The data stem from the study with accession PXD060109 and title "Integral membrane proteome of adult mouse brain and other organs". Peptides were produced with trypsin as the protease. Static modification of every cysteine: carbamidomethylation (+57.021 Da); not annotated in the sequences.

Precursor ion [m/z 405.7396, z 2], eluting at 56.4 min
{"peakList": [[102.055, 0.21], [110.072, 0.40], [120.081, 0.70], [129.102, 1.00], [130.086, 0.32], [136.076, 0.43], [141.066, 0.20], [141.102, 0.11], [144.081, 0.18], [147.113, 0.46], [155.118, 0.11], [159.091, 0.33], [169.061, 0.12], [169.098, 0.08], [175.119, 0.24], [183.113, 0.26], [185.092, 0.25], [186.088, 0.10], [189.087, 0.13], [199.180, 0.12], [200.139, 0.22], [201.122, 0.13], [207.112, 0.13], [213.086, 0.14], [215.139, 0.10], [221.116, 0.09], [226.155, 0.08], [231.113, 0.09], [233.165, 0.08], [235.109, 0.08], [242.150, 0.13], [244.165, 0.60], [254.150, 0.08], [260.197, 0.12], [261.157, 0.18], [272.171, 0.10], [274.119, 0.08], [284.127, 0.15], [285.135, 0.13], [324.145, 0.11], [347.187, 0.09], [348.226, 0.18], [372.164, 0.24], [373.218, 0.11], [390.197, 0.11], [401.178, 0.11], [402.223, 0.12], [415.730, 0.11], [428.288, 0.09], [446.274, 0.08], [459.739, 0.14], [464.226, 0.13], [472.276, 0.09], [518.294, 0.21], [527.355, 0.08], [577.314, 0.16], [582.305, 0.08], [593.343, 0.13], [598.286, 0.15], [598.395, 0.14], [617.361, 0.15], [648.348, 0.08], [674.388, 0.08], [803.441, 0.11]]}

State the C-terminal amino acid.
Lysine (K).

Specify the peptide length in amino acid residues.
8 residues long.

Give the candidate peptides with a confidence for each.
DPAVAIPK
Confidence in the match: confident
Alternative assignments: none in contention

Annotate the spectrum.
147.113 [y_1], 244.165 [y_2], 428.288 [y_4], 527.355 [y_5], 598.395 [y_6], 348.226 [y_7++], 213.086 [b_2], 284.127 [b_3], 129.102 [y_1-H2O], 130.086 [y_1-NH3], 226.155 [y_2-H2O], 185.092 [a_2], 242.150 [int(AVA)]
Another precursor seems to contribute: ANIDWVKENK (3+, m/z 406.22): 186.088 [b_2], 261.157 [y_2], 390.197 [y_3], 518.294 [y_4], 617.361 [y_5], 803.441 [y_6]